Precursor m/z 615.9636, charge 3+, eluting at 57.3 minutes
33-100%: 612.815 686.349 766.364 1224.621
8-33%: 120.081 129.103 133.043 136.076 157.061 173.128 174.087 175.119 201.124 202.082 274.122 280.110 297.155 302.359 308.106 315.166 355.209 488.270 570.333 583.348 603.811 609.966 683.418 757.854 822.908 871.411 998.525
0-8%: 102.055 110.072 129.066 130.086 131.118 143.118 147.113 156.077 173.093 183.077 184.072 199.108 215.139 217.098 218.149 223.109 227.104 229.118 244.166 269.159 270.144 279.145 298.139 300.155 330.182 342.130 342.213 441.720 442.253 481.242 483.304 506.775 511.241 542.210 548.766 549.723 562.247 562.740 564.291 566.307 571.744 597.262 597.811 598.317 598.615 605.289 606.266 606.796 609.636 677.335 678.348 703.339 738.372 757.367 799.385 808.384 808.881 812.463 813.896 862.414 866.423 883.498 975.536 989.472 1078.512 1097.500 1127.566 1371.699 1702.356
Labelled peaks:
ion	m/z
y1 +K	147.11
y2 +A	218.15
y3 +H	355.21
y4 +K	483.30
y5 +S	570.33
y6 +I	683.42
y6^2	342.21
y7 +E	812.46
y8 +A	883.50
y8^2	442.25
y9 +D	998.53
y10 +E	1127.57
y10^2	564.29
y11 +P	1224.62
y11^2	612.82
y12 +F	1371.70
y12^2	686.35
y13^2 +C(+57.02)	766.36
y13^3	511.24
y14^2 +L	822.91
y15^2 +S	866.42
b2 +NS	202.08
b3 +L	315.17
y1-H2O	129.10
y1-NH3	130.09
y2-NH3	201.12
y11-H2O^2	603.81
y13-H2O^2	757.37
y13-NH3^2	757.85
y14-H2O^2	813.90
b2-H2O	184.07
b3-H2O	297.16
b3-NH3	298.14
a2	174.09
precursor-H2O^3	609.97
int(PE-CO)	199.11
int(PE)	227.10
int(LC(+57.02))	274.12
int(C(+57.02)F-CO)	280.11
int(C(+57.02)F)	308.11
int(PED)	342.13
int(PEDAE)	542.21
imm(E)	102.06
imm(H)	110.07
imm(F)	120.08
imm(C(cam))	133.04
ID: NSLC(+57.02)FPEDAEISKHAK (prob. 0.99)
PTMs: carbamidomethylation on C4; Chemical formula: C79H124N22O27S; Monoisotopic mass: 1844.8727 Da; Precursor mass error: -2.0 ppm; Matched intensity: 73%; Bonds covered: 15 of 15; Organism: Homo sapiens; Measured neutral mass: 1844.869 Da; Order not shown by the fragments: none

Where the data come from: The analysed material came from Homo sapiens. Experimental condition: material: cultured breast cancer cells. Digestion was done with trypsin. Fragmentation technique: HCD.